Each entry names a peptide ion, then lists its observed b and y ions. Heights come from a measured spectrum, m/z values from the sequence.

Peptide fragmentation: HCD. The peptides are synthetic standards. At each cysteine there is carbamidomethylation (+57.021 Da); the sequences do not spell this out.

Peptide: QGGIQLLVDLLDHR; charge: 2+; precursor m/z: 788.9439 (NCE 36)
<peaks>
175.1190 ... 20 "y1"
186.0873 ... 8 "b2"
243.1088 ... 22 "b3"
312.1779 ... 100 "y2"
356.1928 ... 13 "b4"
427.2048 ... 4 "y3"
484.2514 ... 2 "b5"
540.2889 ... 4 "y4"
597.3355 ... 2 "b6"
653.3729 ... 24 "y5"
768.3999 ... 22 "y6"
867.4683 ... 23 "y7"
980.5524 ... 28 "y8"
1093.6365 ... 18 "y9"
1221.6949 ... 16 "y10"
</peaks>

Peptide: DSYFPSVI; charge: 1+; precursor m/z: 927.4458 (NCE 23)
<peaks>
231.1703 ... 4 "y2"
366.1296 ... 12 "b3"
415.2551 ... 100 "y4"
513.1980 ... 10 "b4"
562.3235 ... 13 "y5"
610.2507 ... 3 "b5"
796.3512 ... 9 "b7"
</peaks>

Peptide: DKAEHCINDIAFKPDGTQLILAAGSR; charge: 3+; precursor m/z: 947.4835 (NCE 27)
<peaks>
175.1190 ... 4 "y1"
315.1663 ... 4 "b3"
444.2089 ... 7 "b4"
461.2467 ... 5 "y5"
542.2299 ... 10 "b9^2"
574.3307 ... 9 "y6"
581.2678 ... 8 "b5"
598.7719 ... 5 "b10^2"
634.2904 ... 26 "b11^2"
649.8568 ... 23 "y13^2"
687.4148 ... 6 "y7"
707.8246 ... 17 "b12^2"
713.9042 ... 22 "y14^2"
771.8721 ... 24 "b13^2"
787.4385 ... 9 "y15^2"
822.9570 ... 5 "y16^2"
854.3825 ... 4 "b7"
877.9120 ... 17 "b15^2"
879.4991 ... 12 "y17^2"
956.9465 ... 3 "b17^2"
968.4254 ... 4 "b8"
994.0340 ... 8 "y19^2"
1020.9758 ... 3 "b18^2"
1029.6051 ... 3 "y10"
1077.5178 ... 6 "b19^2"
1083.4524 ... 14 "b9"
1130.5913 ... 10 "y21^2"
1196.5365 ... 10 "b10"
1199.1208 ... 14 "y22^2"
1263.6421 ... 10 "y23^2"
1267.5736 ... 20 "b11"
1298.7063 ... 100 "y13"
1414.6420 ... 23 "b12"
1426.8013 ... 5 "y14"
1542.7369 ... 9 "b13"
</peaks>

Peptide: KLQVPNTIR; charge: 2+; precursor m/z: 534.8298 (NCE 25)
<peaks>
175.1190 ... 12 "y1"
242.1863 ... 23 "b2"
288.2030 ... 2 "y2"
300.6768 ... 3 "y5^2"
370.2449 ... 16 "b3"
389.2507 ... 1 "y3"
414.2403 ... 3 "y7^2"
469.3133 ... 36 "b4"
470.7823 ... 8 "y8^2"
503.2936 ... 2 "y4"
600.3464 ... 100 "y5"
699.4148 ... 36 "y6"
781.4567 ... 2 "b7"
827.4734 ... 66 "y7"
894.5407 ... 4 "b8"
940.5574 ... 43 "y8"
</peaks>

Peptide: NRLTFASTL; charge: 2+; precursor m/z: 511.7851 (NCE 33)
<peaks>
132.1019 ... 42 "y1"
233.1496 ... 56 "y2"
243.1452 ... 2 "b4^2"
271.1513 ... 9 "b2"
316.6794 ... 1 "b5^2"
320.1816 ... 4 "y3"
352.1979 ... 3 "b6^2"
384.2354 ... 6 "b3"
395.7140 ... 2 "b7^2"
485.2831 ... 30 "b4"
538.2871 ... 1 "y5"
632.3515 ... 64 "b5"
703.3886 ... 100 "b6"
790.4206 ... 54 "b7"
891.4683 ... 23 "b8"
908.5200 ... 1 "y8"
</peaks>

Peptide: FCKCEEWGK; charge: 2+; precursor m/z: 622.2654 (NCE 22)
<peaks>
147.1128 ... 22 "y1"
204.1343 ... 41 "y2"
308.1064 ... 89 "b2"
390.2136 ... 47 "y3"
436.2013 ... 12 "b3"
468.7158 ... 36 "y7^2"
519.2562 ... 17 "y4"
548.7311 ... 84 "y8^2"
596.2319 ... 11 "b4"
648.2988 ... 13 "y5"
725.2745 ... 12 "b5"
808.3294 ... 65 "y6"
854.3171 ... 29 "b6"
936.4244 ... 100 "y7"
1040.3965 ... 26 "b7"
1097.4180 ... 12 "b8"
</peaks>

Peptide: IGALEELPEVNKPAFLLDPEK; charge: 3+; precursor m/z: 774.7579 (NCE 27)
<peaks>
147.1128 ... 9 "y1"
171.1128 ... 28 "b2"
242.1499 ... 56 "b3"
355.2340 ... 11 "b4"
373.2082 ... 44 "y3"
488.2351 ... 9 "y4"
613.3192 ... 22 "b6"
726.4033 ... 10 "b7"
798.9352 ... 100 "y14^2"
855.4772 ... 37 "y15^2"
861.4716 ... 10 "y7"
861.4772 ... 10 "b16^2"
919.9985 ... 36 "y16^2"
975.5328 ... 9 "b18^2"
984.5198 ... 61 "y17^2"
1029.5615 ... 21 "y9"
1041.0619 ... 27 "y18^2"
1076.5804 ... 16 "y19^2"
1105.0912 ... 31 "y20^2"
1596.8632 ... 9 "y14"
</peaks>